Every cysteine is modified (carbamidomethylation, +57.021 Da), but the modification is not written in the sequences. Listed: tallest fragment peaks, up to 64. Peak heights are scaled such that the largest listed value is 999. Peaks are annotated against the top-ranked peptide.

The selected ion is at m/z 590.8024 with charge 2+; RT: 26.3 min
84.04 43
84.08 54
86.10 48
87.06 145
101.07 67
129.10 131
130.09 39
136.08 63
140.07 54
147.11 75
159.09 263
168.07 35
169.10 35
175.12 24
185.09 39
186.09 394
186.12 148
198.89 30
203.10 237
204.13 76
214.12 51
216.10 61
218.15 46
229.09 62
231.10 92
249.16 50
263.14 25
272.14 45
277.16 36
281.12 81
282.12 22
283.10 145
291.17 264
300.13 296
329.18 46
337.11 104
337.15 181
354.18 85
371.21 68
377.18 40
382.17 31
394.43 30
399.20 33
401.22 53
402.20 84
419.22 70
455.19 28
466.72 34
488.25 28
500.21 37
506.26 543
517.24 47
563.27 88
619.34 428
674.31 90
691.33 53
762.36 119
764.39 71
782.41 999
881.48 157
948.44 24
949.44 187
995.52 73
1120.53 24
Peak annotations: 84.04 = imm. Q-NH3, 84.08 = imm. K-NH3, 86.10 = imm. L/I, 87.06 = imm. N, 101.07 = imm. Q, 129.10 = y1-H2O+, 130.09 = y1-NH3+, 136.08 = imm. Y, 147.11 = y1+, 186.09 = b2+, 186.12 = y2-H2O+, 204.13 = y2+, 214.12 = internal NV, 216.10 = internal SQ, 229.09 = internal NN, 249.16 = internal YL-CO, 263.14 = internal VY, 272.14 = a3+, 277.16 = internal YL, 282.12 = b3-H2O+, 283.10 = b3-NH3+, 291.17 = y3+, 300.13 = b3+, 329.18 = internal LSQ, 371.21 = a4+, 377.18 = internal NVY, 382.17 = b4-NH3+, 399.20 = b4+, 401.22 = y4-H2O+, 402.20 = y4-NH3+, 419.22 = y4+, 488.25 = y5-H2O+, 506.26 = y5+, 619.34 = y6+, 782.41 = y7+, 881.48 = y8+, 995.52 = y9+
Ranked matches:
#1 ANNVYLSQSGK (confidence 99%)
Modifications: none
Molecular formula: C50H81N15O18
Calculated mass: 1179.5884 Da
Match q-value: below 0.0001
Source protein: PQQ-binding-like beta-propeller repeat protein (FUT82_05460, A0A0B7GUK1)
Neutral mass: 1179.590 Da
Residues the ladder does not order: A1-N2
Likely interfering peptide: TEWAQSEEAK, charge 2, m/z 589.77; its peaks: 218.15 = y2+, 231.10 = b2+, 563.27 = y5+, 691.33 = y6+, 762.36 = y7+, 948.44 = y8+

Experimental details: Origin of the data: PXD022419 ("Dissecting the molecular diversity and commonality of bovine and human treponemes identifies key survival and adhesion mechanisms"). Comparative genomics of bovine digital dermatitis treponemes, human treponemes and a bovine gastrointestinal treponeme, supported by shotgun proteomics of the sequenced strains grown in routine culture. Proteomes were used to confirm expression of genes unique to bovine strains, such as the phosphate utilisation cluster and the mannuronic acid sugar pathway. Cleaved with trypsin. The experiment used Q Exactive as its mass spectrometer.